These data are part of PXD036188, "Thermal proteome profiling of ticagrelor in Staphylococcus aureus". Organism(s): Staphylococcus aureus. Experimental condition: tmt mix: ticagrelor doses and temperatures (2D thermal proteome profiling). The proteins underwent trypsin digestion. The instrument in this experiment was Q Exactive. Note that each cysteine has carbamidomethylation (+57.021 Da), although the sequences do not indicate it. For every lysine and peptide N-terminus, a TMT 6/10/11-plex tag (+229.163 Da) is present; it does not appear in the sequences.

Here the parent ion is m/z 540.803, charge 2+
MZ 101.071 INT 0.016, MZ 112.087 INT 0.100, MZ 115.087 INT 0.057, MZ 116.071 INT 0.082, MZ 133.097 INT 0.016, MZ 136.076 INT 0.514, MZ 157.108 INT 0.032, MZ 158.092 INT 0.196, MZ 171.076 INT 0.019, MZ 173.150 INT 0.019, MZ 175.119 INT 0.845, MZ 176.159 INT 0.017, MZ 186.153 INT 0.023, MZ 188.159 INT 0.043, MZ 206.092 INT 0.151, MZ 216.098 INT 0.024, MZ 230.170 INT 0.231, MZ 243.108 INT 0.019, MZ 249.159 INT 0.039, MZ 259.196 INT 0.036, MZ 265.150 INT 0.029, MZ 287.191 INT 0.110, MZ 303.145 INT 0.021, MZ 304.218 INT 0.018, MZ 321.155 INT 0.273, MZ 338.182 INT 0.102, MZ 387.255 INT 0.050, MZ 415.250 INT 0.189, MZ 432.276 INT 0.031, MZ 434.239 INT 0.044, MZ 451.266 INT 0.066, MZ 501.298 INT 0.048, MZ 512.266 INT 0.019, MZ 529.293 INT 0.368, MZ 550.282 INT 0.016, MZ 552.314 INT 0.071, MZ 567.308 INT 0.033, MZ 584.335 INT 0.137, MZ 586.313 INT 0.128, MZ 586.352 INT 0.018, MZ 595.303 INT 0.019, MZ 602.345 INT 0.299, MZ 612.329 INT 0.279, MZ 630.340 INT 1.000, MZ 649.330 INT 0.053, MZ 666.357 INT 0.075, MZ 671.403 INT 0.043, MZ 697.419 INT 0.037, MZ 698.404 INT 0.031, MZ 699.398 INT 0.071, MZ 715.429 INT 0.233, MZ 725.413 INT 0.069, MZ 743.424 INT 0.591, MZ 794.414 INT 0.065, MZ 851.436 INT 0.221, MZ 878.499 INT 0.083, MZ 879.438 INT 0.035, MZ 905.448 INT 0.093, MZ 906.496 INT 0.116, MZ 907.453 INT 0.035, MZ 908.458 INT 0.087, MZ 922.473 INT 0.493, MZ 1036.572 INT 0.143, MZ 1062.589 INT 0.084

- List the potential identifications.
  GQNTLYR
P(correct): 99%
Other possibilities: none found

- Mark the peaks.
  101.071 = imm. Q | 112.087 = imm. R-NH3 | 136.076 = imm. Y | 157.108 = y1-H2O | 158.092 = y1-NH3 | 175.119 = y1 | 216.098 = NT internal | 230.170 = tag ion | 243.108 = QN internal | 259.196 = a1 | 287.191 = b1 | 321.155 = y2-NH3 | 338.182 = y2 | 387.255 = a2 | 415.250 = b2 | 434.239 = y3-NH3 | 451.266 = y3 | 501.298 = a3 | 512.266 = b3-NH3 | 529.293 = b3 | 552.314 = y4 | 602.345 = a4 | 612.329 = b4-H2O | 630.340 = b4 | 649.330 = y5-NH3 | 666.357 = y5 | 715.429 = a5 | 725.413 = b5-H2O | 743.424 = b5 | 794.414 = y6 | 906.496 = b6

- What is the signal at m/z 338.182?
  The ion y2 accounts for m/z 338.182: the last 2 residues (YR), charge 1+.